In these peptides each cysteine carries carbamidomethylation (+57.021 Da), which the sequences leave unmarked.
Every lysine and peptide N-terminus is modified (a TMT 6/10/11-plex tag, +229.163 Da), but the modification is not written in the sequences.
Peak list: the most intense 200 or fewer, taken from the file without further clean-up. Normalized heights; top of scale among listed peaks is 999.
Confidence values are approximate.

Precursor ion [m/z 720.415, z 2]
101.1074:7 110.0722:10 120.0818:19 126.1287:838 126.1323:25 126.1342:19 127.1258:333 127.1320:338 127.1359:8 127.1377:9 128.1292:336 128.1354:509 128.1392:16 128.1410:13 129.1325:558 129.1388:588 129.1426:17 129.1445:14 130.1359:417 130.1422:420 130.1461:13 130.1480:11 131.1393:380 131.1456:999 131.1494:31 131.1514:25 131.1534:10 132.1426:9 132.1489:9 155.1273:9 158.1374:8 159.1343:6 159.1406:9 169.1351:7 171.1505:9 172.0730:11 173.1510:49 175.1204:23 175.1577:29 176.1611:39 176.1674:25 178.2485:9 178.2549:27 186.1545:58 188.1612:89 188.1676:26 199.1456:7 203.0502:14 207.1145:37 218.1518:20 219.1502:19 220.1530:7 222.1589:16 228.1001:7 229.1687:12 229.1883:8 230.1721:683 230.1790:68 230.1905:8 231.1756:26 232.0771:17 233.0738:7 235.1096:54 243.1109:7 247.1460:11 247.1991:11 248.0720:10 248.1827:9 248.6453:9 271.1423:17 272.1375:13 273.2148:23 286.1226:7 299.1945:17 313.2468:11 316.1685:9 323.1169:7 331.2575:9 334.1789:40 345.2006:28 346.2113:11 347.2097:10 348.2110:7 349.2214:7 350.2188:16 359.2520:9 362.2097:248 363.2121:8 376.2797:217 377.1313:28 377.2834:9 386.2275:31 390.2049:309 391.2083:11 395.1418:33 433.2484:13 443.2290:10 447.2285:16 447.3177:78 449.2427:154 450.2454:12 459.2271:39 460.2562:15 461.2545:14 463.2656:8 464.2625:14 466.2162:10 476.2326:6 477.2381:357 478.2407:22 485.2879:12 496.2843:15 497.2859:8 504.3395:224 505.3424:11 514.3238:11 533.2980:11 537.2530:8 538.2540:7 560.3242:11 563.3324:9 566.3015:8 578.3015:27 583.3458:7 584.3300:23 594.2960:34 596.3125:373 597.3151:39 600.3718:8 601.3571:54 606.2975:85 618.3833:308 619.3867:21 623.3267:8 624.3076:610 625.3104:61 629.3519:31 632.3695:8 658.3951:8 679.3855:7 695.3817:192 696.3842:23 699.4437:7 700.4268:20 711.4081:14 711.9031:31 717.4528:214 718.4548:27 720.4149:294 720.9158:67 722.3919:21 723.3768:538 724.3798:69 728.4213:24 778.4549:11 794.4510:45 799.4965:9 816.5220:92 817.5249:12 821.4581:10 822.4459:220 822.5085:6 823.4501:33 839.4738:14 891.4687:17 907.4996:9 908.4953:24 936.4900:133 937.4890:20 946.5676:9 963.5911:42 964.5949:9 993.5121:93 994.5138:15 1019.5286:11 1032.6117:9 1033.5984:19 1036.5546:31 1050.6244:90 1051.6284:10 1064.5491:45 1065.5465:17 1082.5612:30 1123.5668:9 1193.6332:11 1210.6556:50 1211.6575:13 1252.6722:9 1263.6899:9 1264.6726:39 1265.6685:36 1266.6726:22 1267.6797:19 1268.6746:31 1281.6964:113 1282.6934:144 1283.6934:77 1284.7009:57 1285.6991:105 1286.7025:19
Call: CSFVVNGAK
Conf.: near certain, 99%
Other possibilities: none found
Theoretical neutral mass: 1438.8008 Da | Explained intensity: 85% | Bond coverage: 8 of 8 | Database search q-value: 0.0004 | Source protein: Succinate--CoA ligase (ADP-forming) (Dhaf_3089, B8G051) | Position in protein: 103-111 | Taxon: Desulfitobacterium hafniense | Measured neutral mass: 1438.815 Da | Order not shown by the fragments: none
Assigned peaks: tag reporter at 131.1456 | tag reporter at 126.1287 | intact tag at 230.1721 | b3 at 624.3076 | tag reporter at 129.1388 | tag reporter at 129.1325 | b4 at 723.3768 | tag reporter at 128.1354 | tag reporter at 130.1422 | tag reporter at 130.1359 | tag reporter at 131.1393 | a3 at 596.3125 | b2 at 477.2381 | tag reporter at 127.1320 | tag reporter at 128.1292 | tag reporter at 127.1258 | b1 at 390.2049 | y4 at 618.3833 | parent²⁺ at 720.4149 | a1 at 362.2097 | y3 at 504.3395 | b5 at 822.4459 | y1 at 376.2797 | y5 at 717.4528 | a4 at 695.3817 | a2 at 449.2427 | b6 at 936.4900 | b7 at 993.5121 | y6 at 816.5220 | y8 at 1050.6244 | b3-H2O at 606.2975 | y2 at 447.3177 | b4 isotope at 724.3798 | parent²⁺ isotope at 720.9158 | b3 isotope at 625.3104 | y4-NH3 at 601.3571 | int SF at 235.1096 | a5 at 794.4510 | b8 at 1064.5491 | y7 at 963.5911 | int SFV at 334.1789 | b2-H2O at 459.2271 | a3 isotope at 597.3151 | int SF-CO at 207.1145 | b5 isotope at 823.4501 | a8 at 1036.5546 | parent-NH3²⁺ at 711.9031 | tag reporter at 131.1494 | y5 isotope at 718.4548 | intact tag isotope at 231.1756 | tag reporter at 126.1323 | tag reporter at 131.1514 | a6 at 908.4953 | a4 isotope at 696.3842 | b2 isotope at 478.2407 | y4 isotope at 619.3867 | b6 isotope at 937.4890 | y5-NH3 at 700.4268 | tag reporter at 126.1342 | int FV-CO at 219.1502 | imm(F) at 120.0818 | y8-NH3 at 1033.5984 | tag reporter at 129.1426 | b8 isotope at 1065.5465 | int VNG at 271.1423 | tag reporter at 128.1392 | int FVVN at 460.2562 | b7 isotope at 994.5138 | parent-H2O²⁺ at 711.4081 | tag reporter at 129.1445 | tag reporter at 128.1410 | int SFVV at 433.2484 | tag reporter at 130.1461 | a2 isotope at 450.2454 | y6 isotope at 817.5249 | int FV at 247.1460 | y3 isotope at 505.3424 | tag reporter at 130.1480 | int NG at 172.0730 | b1 isotope at 391.2083 | y8 isotope at 1051.6284 | int SFV-H2O at 316.1685 | tag reporter at 127.1377 | y7-NH3 at 946.5676 | y6-NH3 at 799.4965 | y7 isotope at 964.5949 | y1-NH3 at 359.2520 | int VV-CO at 171.1505 | y8-H2O at 1032.6117 | y1 isotope at 377.2834 | y4-H2O at 600.3718 | tag reporter at 127.1359 | a1 isotope at 363.2121 | int NGA at 243.1109 | int FV-CO isotope at 220.1530 | int VV at 199.1456

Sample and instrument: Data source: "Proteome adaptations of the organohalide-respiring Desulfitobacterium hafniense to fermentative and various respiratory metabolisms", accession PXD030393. This sample is of Desulfitobacterium hafniense DCB-2 origin. Experimental condition: strain: DCB-2; material: cells; extract: OFF-Gel peptide fraction; fraction: 12. Peptides were produced with trypsin as the protease. These are HCD spectra acquired on Orbitrap Fusion Lumos.